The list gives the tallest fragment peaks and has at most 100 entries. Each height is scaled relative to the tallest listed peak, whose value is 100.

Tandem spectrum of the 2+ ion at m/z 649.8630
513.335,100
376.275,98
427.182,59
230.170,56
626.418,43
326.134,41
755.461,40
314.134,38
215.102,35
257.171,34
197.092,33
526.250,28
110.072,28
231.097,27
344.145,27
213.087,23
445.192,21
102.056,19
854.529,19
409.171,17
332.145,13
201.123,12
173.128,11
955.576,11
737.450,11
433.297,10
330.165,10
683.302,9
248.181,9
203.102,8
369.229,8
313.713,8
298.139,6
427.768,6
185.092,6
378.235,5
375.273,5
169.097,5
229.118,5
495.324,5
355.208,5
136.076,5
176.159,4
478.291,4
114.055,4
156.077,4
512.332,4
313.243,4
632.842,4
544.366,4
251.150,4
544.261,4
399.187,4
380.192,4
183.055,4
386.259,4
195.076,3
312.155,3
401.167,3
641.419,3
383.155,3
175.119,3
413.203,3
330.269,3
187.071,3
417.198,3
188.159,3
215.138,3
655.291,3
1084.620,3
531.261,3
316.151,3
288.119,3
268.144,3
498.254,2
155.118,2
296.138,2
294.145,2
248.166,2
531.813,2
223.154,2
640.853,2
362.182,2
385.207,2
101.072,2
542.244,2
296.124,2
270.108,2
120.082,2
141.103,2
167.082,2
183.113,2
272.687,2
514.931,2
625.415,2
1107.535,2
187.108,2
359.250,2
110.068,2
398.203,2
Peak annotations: imm E at 102.06, imm H at 110.07, b1 at 114.06, int. TV-CO at 173.13, int. TV-H2O at 183.11, a2 at 187.11, b2-H2O at 197.09, int. TV at 201.12, int. TE-CO at 203.10, int. TE-H2O at 213.09, b2 at 215.10, int. LH-CO at 223.15, int. VE at 229.12, whole tag at 230.17, int. TE at 231.10, int. LH at 251.15, int. ETV-H2O at 312.16, int. TET-H2O at 314.13, a3 at 316.15, b3-H2O at 326.13, int. ETV at 330.17, int. TET at 332.15, b3 at 344.15, y1-NH3 at 359.25, int. ELH-H2O at 362.18, y4-H2O²⁺ at 369.23, y1 at 376.28, y4²⁺ at 378.24, int. ELH at 380.19, a4 at 417.20, b4-H2O at 427.18, y5²⁺ at 427.77, b4 at 445.19, y6²⁺ at 478.29, y2-H2O at 495.32, y2 at 513.34, b5-H2O at 526.25, b5 at 544.26, y3 at 626.42, precursor-H2O²⁺ at 640.85, b6-H2O at 655.29, y4-H2O at 737.45, y4 at 755.46, y5 at 854.53, y6 at 955.58, y7 at 1084.62
First choice: (+42.01)-ATETVELHK(+229.16)
Posterior probability: 0.99
Modifications: acetylation on the N-terminus and a TMT 6/10/11-plex tag on K9 | Molecular formula: C54[13C]4H96N13[15N]O19 | Bond coverage: 8 of 8 | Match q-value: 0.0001 | From protein: SAP domain-containing ribonucleoprotein (SARNP, P82979) | Position in protein: 2-10 | Protein's organism: Homo sapiens | Order not fixed by the main ion series: none

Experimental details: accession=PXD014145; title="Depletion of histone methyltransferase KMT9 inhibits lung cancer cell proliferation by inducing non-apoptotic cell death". Species of origin: Homo sapiens. The study asks what the histone methyltransferase KMT9 does in lung cancer cells. A549 lung adenocarcinoma cells were transfected with control siRNA or siRNA against KMT9alpha (4 replicates each), and proteomes were compared by TMT multiplexing alongside RNA-Seq and functional assays. The protein sample was treated with trypsin for digestion. MS instrument: Q Exactive | fragmentation: HCD.